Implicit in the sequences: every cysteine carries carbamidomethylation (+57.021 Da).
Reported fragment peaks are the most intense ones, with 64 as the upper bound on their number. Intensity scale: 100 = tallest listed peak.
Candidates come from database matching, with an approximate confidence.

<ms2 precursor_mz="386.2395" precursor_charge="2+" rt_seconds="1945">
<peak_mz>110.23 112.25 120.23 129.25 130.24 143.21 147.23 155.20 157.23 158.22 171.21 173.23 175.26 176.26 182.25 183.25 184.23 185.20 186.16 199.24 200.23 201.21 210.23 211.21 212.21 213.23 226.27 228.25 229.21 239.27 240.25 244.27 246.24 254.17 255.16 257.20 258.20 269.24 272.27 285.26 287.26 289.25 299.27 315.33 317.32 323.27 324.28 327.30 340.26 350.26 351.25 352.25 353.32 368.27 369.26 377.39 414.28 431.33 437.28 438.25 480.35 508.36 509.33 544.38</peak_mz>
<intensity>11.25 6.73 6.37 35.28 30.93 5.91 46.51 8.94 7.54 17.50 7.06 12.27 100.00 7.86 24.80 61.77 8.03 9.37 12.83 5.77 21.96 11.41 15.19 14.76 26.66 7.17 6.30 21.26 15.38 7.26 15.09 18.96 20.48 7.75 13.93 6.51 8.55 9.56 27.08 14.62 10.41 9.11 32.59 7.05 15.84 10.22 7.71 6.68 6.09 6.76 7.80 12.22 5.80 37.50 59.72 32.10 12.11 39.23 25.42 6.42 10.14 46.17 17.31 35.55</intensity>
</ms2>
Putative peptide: QVINAVK - secure
Mods: none
Elemental formula: C34H62N10O10
Theoretical neutral mass: 770.4650 Da
Explained intensity: 35%
Backbone bonds with an ion: 5 of 6
Measured neutral mass: 770.464 Da
Stretches of unproven order: Q1-V2
Peak assignments: 129.25 [y1-H2O], 147.23 [y1], 200.23 [a2], 210.23 [b2-H2O], 228.25 [b2], 246.24 [y2], 299.27 [y3-H2O], 317.32 [y3], 323.27 [b3-H2O], 377.39 [prec-H2O(2+)], 414.28 [y4-NH3], 431.33 [y4], 437.28 [b4-H2O], 508.36 [b5-H2O], 544.38 [y5]

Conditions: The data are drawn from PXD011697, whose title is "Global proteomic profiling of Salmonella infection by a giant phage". The sample originates from Salmonella phage SPN3US. Experimental condition: material: cells; medium: M9CA medium with glucose. Digested with trypsin. The experiment used Orbitrap Fusion Lumos as its mass spectrometer. Expect fragment mass errors of up to 0.5 m/z.